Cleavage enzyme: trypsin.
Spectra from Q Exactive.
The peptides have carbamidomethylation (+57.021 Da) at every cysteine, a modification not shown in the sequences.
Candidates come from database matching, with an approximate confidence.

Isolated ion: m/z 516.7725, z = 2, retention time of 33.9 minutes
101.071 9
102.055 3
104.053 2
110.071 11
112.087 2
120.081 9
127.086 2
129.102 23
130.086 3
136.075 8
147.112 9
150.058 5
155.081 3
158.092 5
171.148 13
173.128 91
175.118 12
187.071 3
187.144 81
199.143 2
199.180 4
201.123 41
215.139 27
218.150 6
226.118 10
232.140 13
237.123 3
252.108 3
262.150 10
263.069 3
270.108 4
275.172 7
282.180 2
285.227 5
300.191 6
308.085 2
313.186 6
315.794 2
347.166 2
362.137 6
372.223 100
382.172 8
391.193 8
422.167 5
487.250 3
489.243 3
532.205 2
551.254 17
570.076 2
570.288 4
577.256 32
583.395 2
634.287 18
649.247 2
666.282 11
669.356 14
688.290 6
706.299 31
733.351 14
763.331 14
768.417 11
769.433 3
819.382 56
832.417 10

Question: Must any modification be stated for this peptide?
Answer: Yes. To be listed: oxidation on M5.

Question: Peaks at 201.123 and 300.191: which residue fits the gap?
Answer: That is a gap of 99.068, so it matches valine (V) (residue mass 99.068).

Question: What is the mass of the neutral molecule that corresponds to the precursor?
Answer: That works out to 1031.530 Da: (m/z − 1.00728) × 2.

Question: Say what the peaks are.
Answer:
- 147.112: y1
- 218.150: y2
- 275.172: y3
- 372.223: y4
- 487.250: y5
- 634.287: y6
- 733.351: y7
- 832.417: y8
- 201.123: b2
- 300.191: b3
- 129.102: y1-H2O
- 130.086: y1-NH3
- 570.288: y6-CH4SO
- 669.356: y7-CH4SO
- 282.180: b3-H2O
- 173.128: a2
- 226.118: int PGA
- 270.108: int DPG
- 362.137: int VM[Oxidation]D
- 104.053: immonium M

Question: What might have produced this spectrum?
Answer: SLVVM[Oxidation]DPGAK - 99%
Likely interfering peptide: TLLEGEESR, charge 2, m/z 517.26; its peaks: y1 175.118, b2 215.139, y2 262.150, y3 391.193, y5 577.256, y6 706.299, y7 819.382